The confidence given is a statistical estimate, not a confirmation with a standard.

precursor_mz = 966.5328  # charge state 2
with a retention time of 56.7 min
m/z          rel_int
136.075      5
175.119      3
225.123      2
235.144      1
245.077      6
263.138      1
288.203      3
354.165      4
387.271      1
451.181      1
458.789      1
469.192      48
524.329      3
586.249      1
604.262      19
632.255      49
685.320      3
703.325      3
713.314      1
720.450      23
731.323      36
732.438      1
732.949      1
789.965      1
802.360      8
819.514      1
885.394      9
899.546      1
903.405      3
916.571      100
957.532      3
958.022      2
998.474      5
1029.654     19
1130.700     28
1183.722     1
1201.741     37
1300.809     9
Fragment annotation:
- 136.075: imm Y
- 175.119: y(1)
- 225.123: b(2)
- 235.144: internal-YV-CO
- 245.077: internal-ED
- 263.138: internal-YV
- 288.203: y(2)
- 354.165: b(3)
- 387.271: y(3)
- 451.181: b(4)-H2O
- 458.789: y(8) 2+
- 469.192: b(4)
- 524.329: y(4)
- 604.262: a(5)
- 632.255: b(5)
- 703.325: a(6)
- 713.314: b(6)-H2O
- 720.450: y(6)
- 731.323: b(6)
- 732.438: y(13) 2+
- 802.360: b(7)
- 819.514: y(7)
- 885.394: b(8)-H2O
- 899.546: y(8)-NH3
- 903.405: b(8)
- 916.571: y(8)
- 957.532: parent-H2O 2+
- 958.022: parent-NH3 2+
- 998.474: b(9)-H2O
- 1029.654: y(9)
- 1130.700: y(10)
- 1183.722: y(11)-H2O
- 1201.741: y(11)
- 1300.809: y(12)
Proposed sequence: (pyro)-QLEDYVATLPVPVHVLR, secure
PTMs: cyclisation to pyroglutamate on the N-terminus; Molecular formula: C90H142N22O25; Mass error: -0.3 ppm; Bond coverage: 14 of 16; Species: Nezara viridula; Precursor neutral mass: 1931.051 Da

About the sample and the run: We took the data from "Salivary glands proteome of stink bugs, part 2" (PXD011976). The sample under study is from Nezara viridula. Sample conditions: material: salivary glands; sex and stage: mature female; extract: soluble protein extract, trypsin digest. The proteins underwent trypsin digestion. The measurements were made on Q Exactive Plus.